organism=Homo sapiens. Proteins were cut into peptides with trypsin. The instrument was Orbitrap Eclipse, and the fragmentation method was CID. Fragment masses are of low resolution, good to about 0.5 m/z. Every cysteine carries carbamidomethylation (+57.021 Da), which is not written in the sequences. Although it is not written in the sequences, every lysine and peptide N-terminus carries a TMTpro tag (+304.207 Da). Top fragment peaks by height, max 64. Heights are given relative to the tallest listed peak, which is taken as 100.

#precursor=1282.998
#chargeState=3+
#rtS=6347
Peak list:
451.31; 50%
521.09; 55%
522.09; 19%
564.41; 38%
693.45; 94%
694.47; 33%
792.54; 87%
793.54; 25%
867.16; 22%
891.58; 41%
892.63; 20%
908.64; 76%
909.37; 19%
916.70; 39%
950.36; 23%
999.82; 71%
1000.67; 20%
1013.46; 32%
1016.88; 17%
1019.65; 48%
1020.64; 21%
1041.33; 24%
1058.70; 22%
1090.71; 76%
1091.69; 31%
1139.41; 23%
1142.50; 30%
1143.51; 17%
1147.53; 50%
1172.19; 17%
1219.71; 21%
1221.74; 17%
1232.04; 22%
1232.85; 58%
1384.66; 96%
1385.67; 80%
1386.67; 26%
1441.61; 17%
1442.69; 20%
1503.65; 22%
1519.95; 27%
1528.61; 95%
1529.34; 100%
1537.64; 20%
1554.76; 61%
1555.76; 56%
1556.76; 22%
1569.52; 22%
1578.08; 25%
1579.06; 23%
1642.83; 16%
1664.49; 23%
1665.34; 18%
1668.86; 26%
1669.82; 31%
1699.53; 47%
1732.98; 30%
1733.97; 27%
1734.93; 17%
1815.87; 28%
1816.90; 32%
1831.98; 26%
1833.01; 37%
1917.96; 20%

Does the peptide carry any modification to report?
No, none.

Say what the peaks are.
451.31 (y1), 564.41 (y2), 693.45 (y3), 792.54 (y4), 891.58 (y5), 1019.65 (y6), 1090.71 (y7), 1219.71 (y8), 1732.98 (y13), 867.16 (y13²⁺), 1831.98 (y14), 916.70 (y14²⁺), 1016.88 (y16²⁺), 1147.53 (y18²⁺), 1232.04 (y20²⁺), 1013.46 (b6), 1142.50 (b7), 1384.66 (b9), 1441.61 (b10), 1554.76 (b11), 1668.86 (b12), 1815.87 (b13), 1172.19 (b18²⁺), 1528.61 (b25²⁺), 1578.08 (b26²⁺), 694.47 (y3 iso1), 793.54 (y4 iso1), 892.63 (y5 iso1), 1020.64 (y6 iso1), 1091.69 (y7 iso1), 1143.51 (b7 iso1), 1385.67 (b9 iso1), 1555.76 (b11 iso1), 1669.82 (b12 iso1), 1733.97 (y13 iso1), 1816.90 (b13 iso1)

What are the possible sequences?
SYEDDVEELGLNFTVVNNDLGEAQVVELK
Certainty: very high
Close rivals: none in contention

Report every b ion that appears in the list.
b6, b7, b9, b10, b11, b12, b13, b18, b25 and b26.

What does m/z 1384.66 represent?
m/z 1384.66 is due to b9, that is, the first 9 residues (SYEDDVEEL), charge 1+.

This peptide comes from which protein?
Ubiquitin-protein ligase E3C (UBE3C, Q15386), residues 875 to 903.

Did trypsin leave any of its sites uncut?
Count: 0.